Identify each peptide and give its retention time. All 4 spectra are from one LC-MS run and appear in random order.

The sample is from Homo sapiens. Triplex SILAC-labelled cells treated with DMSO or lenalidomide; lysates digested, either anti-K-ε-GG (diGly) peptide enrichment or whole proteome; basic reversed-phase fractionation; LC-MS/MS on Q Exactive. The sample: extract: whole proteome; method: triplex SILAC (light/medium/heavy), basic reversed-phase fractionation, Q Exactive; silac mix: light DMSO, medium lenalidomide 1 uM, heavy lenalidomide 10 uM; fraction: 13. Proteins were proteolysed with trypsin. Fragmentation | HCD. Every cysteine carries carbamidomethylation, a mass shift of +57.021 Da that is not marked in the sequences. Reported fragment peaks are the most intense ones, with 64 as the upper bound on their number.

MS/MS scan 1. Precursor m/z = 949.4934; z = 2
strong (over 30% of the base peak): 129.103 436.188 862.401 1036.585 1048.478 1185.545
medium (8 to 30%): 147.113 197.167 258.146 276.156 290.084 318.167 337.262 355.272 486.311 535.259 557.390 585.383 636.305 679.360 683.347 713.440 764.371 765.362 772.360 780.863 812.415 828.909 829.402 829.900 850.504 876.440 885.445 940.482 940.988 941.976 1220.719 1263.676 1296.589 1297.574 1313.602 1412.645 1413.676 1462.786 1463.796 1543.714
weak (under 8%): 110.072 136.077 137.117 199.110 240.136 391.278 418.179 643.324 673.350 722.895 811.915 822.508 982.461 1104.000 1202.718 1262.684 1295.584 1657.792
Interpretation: KLIMVQHWPETVCEK
Confidence: 0.99
Peak labels: 862.401 [y(7)], 436.188 [y(3)], 1036.585 [b(8)], 1048.478 [y(8)], 129.103 [y(1)-H2O], 1185.545 [y(9)], 850.504 [b(7)], 585.383 [b(5)], 636.305 [y(5)], 885.445 [y(14)²⁺], 940.988 [parent-NH3²⁺], 1313.602 [y(10)], 535.259 [y(4)], 355.272 [b(3)], 486.311 [b(4)], 713.440 [b(6)], 1543.714 [y(12)], 1296.589 [y(10)-NH3], 276.156 [y(2)], 258.146 [y(2)-H2O], 147.113 [y(1)], 772.360 [y(12)²⁺], 1463.796 [b(12) 13C], 828.909 [y(13)²⁺], 557.390 [a(5)], 1462.786 [b(12)], 940.482 [parent-H2O²⁺], 765.362 [y(6)], 290.084 [int CE], 876.440 [b(14)²⁺], 337.262 [b(3)-H2O], 812.415 [b(13)²⁺ 13C], 1263.676 [b(10) 13C], 1295.584 [y(10)-H2O], 110.072 [immonium H], 822.508 [a(7)], 1262.684 [b(10)], 722.895 [b(12)-H2O²⁺], 811.915 [b(13)²⁺], 418.179 [y(3)-H2O]
tR = 48.3 min

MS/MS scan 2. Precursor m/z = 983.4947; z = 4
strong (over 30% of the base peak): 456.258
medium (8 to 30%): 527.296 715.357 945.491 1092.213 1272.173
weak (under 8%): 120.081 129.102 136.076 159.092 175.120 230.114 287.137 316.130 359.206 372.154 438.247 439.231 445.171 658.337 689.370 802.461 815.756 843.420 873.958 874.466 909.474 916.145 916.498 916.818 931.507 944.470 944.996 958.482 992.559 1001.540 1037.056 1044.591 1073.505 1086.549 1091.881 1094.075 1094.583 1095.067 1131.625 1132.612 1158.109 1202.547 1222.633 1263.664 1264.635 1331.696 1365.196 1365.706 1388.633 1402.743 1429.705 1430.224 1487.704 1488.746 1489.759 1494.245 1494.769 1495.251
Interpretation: RSFAQVLELSAEASKEAALANQEVWEETQGMAPPSR
Confidence: 0.99
Peak labels: 456.258 [y(4)], 527.296 [y(5)], 715.357 [y(7)], 1272.173 [b(24)²⁺], 1092.213 [b(30)³⁺ 13C], 945.491 [b(18)²⁺ 13C], 1037.056 [b(20)²⁺], 1001.540 [b(19)²⁺], 944.996 [b(18)²⁺], 1388.633 [y(12)], 159.092 [immonium W], 931.507 [b(8)], 909.474 [b(17)²⁺], 1202.547 [y(11)], 1044.591 [b(9)], 1073.505 [y(10)], 944.470 [y(9)], 658.337 [y(6)], 1222.633 [b(23)²⁺], 1094.583 [b(21)²⁺ 13C], 1091.881 [b(30)³⁺], 843.420 [y(8)], 1402.743 [b(13)], 689.370 [b(6)], 1365.706 [b(25)²⁺ 13C], 802.461 [b(7)], 874.466 [b(16)²⁺ 13C], 359.206 [y(3)], 1331.696 [b(12)], 175.120 [y(1)], 873.958 [b(16)²⁺], 1489.759 [b(14)], 1263.664 [b(24)-NH3²⁺], 1158.109 [b(22)²⁺], 372.154 [int NQE], 316.130 [int WE], 1094.075 [b(21)²⁺], 1131.625 [b(10)], 445.171 [int WEE], 439.231 [y(4)-NH3], 1429.705 [b(26)²⁺], 120.081 [immonium F], 1487.704 [y(13)], 438.247 [y(4)-H2O], 1365.196 [b(25)²⁺], 1494.245 [b(27)²⁺], 230.114 [int TQ], 287.137 [int TQG]
tR = 93.1 min

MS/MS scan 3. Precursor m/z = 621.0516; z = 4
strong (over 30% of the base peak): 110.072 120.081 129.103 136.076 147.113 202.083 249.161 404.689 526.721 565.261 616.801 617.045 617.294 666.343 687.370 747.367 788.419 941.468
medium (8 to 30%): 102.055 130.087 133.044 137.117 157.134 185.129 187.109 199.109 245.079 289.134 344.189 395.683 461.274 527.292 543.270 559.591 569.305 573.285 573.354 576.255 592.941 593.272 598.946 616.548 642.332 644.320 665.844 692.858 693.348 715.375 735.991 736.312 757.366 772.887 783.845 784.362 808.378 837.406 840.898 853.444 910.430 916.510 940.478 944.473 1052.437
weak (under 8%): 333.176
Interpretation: CKKEFDEDVYNHKTPESNIK
Confidence: 0.99
Peak labels: 687.370 [y(6)], 202.083 [int SN], 788.419 [y(7)], 129.103 [y(1)-H2O], 526.721 [b(8)²⁺], 110.072 [immonium H], 616.801 [parent-NH3⁴⁺], 565.261 [b(13)³⁺], 136.076 [immonium Y], 147.113 [y(1)], 120.081 [immonium F], 666.343 [y(11)²⁺ 13C], 404.689 [b(6)²⁺], 772.887 [y(13)²⁺], 616.548 [parent-H2O⁴⁺], 543.270 [int YNHK], 665.844 [y(11)²⁺], 916.510 [y(8)], 598.946 [b(14)³⁺], 715.375 [y(12)²⁺], 576.255 [b(9)²⁺], 693.348 [b(5)], 461.274 [y(4)], 573.285 [y(5)-NH3], 395.683 [b(6)-H2O²⁺], 344.189 [y(6)²⁺], 133.044 [a(1)], 1052.437 [b(8)], 527.292 [y(9)²⁺], 837.406 [y(14)²⁺], 199.109 [int TP], 130.087 [y(1)-NH3], 289.134 [b(2)], 808.378 [b(6)], 245.079 [int DE], 102.055 [immonium E]
tR = 26.5 min

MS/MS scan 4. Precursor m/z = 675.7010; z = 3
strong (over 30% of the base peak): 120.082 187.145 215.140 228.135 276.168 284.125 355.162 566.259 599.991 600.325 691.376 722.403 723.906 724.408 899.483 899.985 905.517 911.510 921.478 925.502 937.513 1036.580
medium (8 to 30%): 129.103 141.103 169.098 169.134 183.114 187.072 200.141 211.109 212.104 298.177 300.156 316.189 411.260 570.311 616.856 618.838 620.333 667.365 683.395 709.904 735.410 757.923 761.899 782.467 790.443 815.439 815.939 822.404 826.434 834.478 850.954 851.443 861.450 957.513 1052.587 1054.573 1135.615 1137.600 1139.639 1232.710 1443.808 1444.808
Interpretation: LNPADAPNPVVFVATKDTR
Confidence: 0.99
Peak labels: 276.168 [y(2)], 600.325 [y(17)³⁺ 13C], 722.403 [y(13)²⁺], 284.125 [int PAD], 599.991 [y(17)³⁺], 899.985 [y(17)²⁺ 13C], 228.135 [b(2)], 937.513 [y(8)], 120.082 [immonium F], 355.162 [int PADA], 1036.580 [y(9)], 899.483 [y(17)²⁺], 566.259 [int PADAPN], 691.376 [y(6)], 1232.710 [y(11)], 815.939 [y(15)²⁺ 13C], 815.439 [y(15)²⁺], 616.856 [y(11)²⁺], 757.923 [y(14)²⁺], 211.109 [b(2)-NH3], 790.443 [y(7)], 850.954 [y(16)²⁺], 1444.808 [y(13) 13C], 620.333 [y(5)], 1443.808 [y(13)], 200.141 [a(2)]
tR = 63.3 min